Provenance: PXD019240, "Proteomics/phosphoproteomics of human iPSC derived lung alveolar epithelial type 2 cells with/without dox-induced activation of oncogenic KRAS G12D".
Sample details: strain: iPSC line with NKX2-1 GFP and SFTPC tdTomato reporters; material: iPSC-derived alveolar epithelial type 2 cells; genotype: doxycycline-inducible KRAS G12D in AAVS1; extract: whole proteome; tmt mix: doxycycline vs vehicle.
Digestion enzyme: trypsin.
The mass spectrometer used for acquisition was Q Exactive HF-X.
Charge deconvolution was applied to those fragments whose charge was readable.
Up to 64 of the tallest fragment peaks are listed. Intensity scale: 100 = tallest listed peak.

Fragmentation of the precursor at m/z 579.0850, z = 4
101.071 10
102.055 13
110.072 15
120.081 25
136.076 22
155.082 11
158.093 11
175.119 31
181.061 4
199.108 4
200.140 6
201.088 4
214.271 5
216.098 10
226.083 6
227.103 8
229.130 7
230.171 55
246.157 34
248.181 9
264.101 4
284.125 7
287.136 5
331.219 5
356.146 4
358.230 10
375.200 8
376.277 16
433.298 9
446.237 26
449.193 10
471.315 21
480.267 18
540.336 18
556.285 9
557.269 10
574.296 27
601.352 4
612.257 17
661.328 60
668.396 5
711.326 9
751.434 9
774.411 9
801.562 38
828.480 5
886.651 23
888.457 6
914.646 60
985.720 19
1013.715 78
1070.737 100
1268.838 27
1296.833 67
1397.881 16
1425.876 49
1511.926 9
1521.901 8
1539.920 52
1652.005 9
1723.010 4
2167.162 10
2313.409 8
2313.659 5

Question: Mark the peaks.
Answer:
| m/z | ion |
|---|---|
| 101.071 | immonium Q |
| 102.055 | immonium E |
| 155.082 | internal GP |
| 158.093 | y1-17 |
| 175.119 | y1 |
| 199.108 | internal PE-28 |
| 201.088 | internal AE |
| 216.098 | internal SQ |
| 227.103 | internal PE |
| 229.130 | y2-17 |
| 230.171 | cleaved tag |
| 246.157 | y2 |
| 284.125 | internal GPE |
| 287.136 | internal SQA |
| 331.219 | b1 |
| 356.146 | internal PEE |
| 375.200 | y3 |
| 446.237 | y4 |
| 556.285 | y5-18 |
| 557.269 | y5-17 |
| 574.296 | y5 |
| 661.328 | y6 |
| 774.411 | y7 |
| 801.562 | b3 |
| 886.651 | a4 |
| 888.457 | y8 |
| 914.646 | b4 |
| 985.720 | a5 |
| 1013.715 | b5 |
| 1070.737 | b6 |
| 1268.838 | a8 |
| 1296.833 | b8 |
| 1397.881 | a9 |
| 1425.876 | b9 |
| 1511.926 | a10 |
| 1521.901 | b10-18 |
| 1539.920 | b10 |
| 1723.010 | b12-17 |

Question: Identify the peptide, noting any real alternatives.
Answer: {"(+229.16)-TIK(+229.16)IVGPEENLSQAEAR": 0.99}

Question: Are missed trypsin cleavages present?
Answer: 1, C-terminal to K3.

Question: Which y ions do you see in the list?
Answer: y1, y2, y3, y4, y5, y6, y7 and y8.